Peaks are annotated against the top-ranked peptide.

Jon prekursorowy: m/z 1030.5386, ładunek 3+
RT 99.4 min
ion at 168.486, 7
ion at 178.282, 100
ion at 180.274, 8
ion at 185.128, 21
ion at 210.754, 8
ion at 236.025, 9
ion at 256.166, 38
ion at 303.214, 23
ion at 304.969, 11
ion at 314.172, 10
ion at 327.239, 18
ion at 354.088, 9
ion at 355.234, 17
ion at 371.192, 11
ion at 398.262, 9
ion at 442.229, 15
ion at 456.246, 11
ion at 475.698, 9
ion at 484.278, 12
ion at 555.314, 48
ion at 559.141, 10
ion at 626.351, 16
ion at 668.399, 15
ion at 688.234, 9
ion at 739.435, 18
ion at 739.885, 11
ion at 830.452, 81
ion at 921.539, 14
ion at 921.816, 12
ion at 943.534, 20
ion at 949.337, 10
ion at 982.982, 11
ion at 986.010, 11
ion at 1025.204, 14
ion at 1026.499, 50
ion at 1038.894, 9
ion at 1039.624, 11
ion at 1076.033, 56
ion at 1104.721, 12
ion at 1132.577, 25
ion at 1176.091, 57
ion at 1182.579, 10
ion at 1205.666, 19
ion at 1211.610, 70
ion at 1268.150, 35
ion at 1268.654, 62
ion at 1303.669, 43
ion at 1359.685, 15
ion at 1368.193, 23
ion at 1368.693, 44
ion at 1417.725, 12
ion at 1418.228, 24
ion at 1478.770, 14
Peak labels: y2+ +KR = 303.214, y7+ = 830.452, y8+ +I = 943.534, y10+ +YV = 1205.666, y13+ +SAD = 1478.770, y13++ = 739.885, y17++ = 982.982, y18++ +S = 1026.499, y19++ +V = 1076.033, y20++ +L = 1132.577, y21++ +S = 1176.091, y22++ +A = 1211.610, y23++ +I = 1268.150, y24++ +A = 1303.669, y25++ +E = 1368.193, y26++ +V = 1417.725, b2+ +IA = 185.128, b3+ +A = 256.166, b4+ +V = 355.234, b5+ +E = 484.278, b6+ +A = 555.314, b7+ +I = 668.399, b8+ +A = 739.435, y25-NH3++ = 1359.685, b10-H2O+ = 921.539, a4+ = 327.239, int(EAI) = 314.172, int(AAVE) = 371.192, y23++ isotope = 1268.654, y25++ isotope = 1368.693, y26++ isotope = 1418.228
Possible sequences:
1) IAAVEAIASLVSEDELSADYVIPAPFDKR, probability 99%
Modifications: none | Bonds covered: 16 of 28 | Source protein: Bifunctional malic/malolactic enzyme (ytsJ, O34962) | Protein positions: 342-370 | Protein's organism: Bacillus subtilis | Measured neutral mass: 3088.594 Da | Order not shown by the fragments: I1-A2, E13-L16, S17-D19, Y20-V21, P23-D27, K28-R29

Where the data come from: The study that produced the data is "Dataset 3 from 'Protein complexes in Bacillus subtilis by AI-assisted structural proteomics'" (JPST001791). The sample was taken from Bacillus subtilis subsp. subtilis str. 168. Recorded for this sample: strain: 168; material: cells, soluble proteome; treatment: in-cell crosslinking with DSSO; extract: crosslinked peptides enriched by cation exchange and size exclusion chromatography. Cleavage enzyme: trypsin. Instrument of acquisition: Orbitrap Fusion Lumos.